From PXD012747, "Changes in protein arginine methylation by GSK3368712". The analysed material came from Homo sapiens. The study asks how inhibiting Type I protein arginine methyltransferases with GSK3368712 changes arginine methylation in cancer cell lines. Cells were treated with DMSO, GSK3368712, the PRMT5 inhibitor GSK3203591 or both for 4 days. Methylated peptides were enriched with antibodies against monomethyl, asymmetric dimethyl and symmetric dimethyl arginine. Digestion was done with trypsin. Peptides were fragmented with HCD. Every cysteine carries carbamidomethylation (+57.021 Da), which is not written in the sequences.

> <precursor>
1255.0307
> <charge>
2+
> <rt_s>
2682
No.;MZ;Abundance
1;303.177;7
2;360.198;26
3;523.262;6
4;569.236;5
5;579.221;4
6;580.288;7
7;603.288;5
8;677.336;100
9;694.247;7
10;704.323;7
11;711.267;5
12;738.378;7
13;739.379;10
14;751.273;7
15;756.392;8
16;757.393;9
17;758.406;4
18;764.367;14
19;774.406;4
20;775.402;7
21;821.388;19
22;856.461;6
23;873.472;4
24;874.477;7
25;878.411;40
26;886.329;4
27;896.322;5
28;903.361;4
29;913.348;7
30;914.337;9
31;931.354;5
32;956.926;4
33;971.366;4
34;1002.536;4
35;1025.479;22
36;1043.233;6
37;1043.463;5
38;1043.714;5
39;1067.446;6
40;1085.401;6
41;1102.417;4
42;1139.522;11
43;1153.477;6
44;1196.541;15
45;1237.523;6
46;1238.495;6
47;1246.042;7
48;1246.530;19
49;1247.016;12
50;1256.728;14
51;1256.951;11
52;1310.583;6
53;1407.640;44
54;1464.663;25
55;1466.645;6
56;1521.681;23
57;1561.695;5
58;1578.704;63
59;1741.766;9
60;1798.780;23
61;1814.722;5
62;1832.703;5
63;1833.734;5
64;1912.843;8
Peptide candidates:
1. GFGDGYNGYGGGPGGGNFGGSPGYGGGR[Methyl]	0.99
Modified residues: methylation on R28
Formula: C109H145N33O37
Error: -0.4 ppm
Intensity explained: 72%
Protein match: Heterogeneous nuclear ribonucleoproteins A2/B1 (HNRNPA2B1, P22626)
Location: 239-266
Identified fragments:
- y_3, 303.18
- y_4, 360.20
- y_5, 523.26
- b_6-H2O, 579.22
- y_6, 580.29
- y_7, 677.34
- b_7-NH3, 694.25
- y_16++, 704.32
- b_7, 711.27
- b_8-NH3, 751.27
- y_8, 764.37
- y_9, 821.39
- y_10, 878.41
- a_9, 903.36
- b_9-H2O, 913.35
- b_9-NH3, 914.34
- b_9, 931.35
- y_22++, 956.93
- y_11, 1025.48
- b_12-NH3, 1085.40
- b_12, 1102.42
- y_12, 1139.52
- y_13, 1196.54
- b_14-H2O, 1238.50
- y_15, 1310.58
- y_16, 1407.64
- y_17, 1464.66
- y_18, 1521.68
- y_19, 1578.70
- y_20, 1741.77
- y_21, 1798.78
- b_21-H2O, 1814.72
- y_22, 1912.84